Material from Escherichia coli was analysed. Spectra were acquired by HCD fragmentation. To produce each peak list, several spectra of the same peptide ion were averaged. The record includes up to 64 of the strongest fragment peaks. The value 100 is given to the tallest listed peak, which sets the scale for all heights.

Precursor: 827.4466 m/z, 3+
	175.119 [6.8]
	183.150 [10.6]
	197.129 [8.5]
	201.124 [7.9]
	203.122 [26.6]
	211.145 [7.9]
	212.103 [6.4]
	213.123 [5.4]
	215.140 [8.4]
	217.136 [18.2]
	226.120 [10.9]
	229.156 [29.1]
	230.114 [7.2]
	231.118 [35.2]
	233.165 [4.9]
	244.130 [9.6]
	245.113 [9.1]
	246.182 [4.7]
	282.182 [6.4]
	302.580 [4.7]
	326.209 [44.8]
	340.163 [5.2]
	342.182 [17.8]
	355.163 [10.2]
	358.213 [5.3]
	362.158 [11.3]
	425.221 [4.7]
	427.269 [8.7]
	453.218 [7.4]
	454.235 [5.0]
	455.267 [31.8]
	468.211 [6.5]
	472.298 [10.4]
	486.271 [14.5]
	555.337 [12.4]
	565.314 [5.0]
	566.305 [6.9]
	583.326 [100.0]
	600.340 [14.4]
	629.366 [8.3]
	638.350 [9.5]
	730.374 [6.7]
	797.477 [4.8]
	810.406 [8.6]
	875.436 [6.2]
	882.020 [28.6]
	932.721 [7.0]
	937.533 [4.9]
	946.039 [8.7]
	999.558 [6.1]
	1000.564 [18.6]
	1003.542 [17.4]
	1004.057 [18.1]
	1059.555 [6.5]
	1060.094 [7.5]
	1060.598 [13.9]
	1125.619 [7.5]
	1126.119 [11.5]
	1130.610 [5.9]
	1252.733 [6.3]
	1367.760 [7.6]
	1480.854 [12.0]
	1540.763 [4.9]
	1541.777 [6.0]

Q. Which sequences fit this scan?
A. VMMIDEPAILDQAIARIPQEVK [99%]

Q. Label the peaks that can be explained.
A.
583.326	y5-NH3
231.118	b2
229.156	y2-NH3
203.122	a2
1004.057	y18++ isotope
1003.542	y18++
486.271	y4-NH3
600.340	y5
1060.598	y19++ isotope
1480.854	y13
1126.119	y20++ isotope
362.158	b3
226.120	int PQ
183.150	int IP-CO
355.163	int PQE
638.350	int PAILDQ
946.039	y17++
211.145	int IP
1367.760	y12
1125.619	y20++
1060.094	y19++
282.182	int PAI
1252.733	y11
875.436	b16-H2O++
1541.777	b14 isotope
454.235	int PQEV
937.533	y17-NH3++
1540.763	b14
797.477	y14++
246.182	y2

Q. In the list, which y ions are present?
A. y2, y5, y11, y12, y13, y14, y17, y18, y19 and y20.

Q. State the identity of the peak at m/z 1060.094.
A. For m/z 1060.094, the assignment is y19++: the last 19 residues (IDEPAILDQAIARIPQEVK), charge 2+.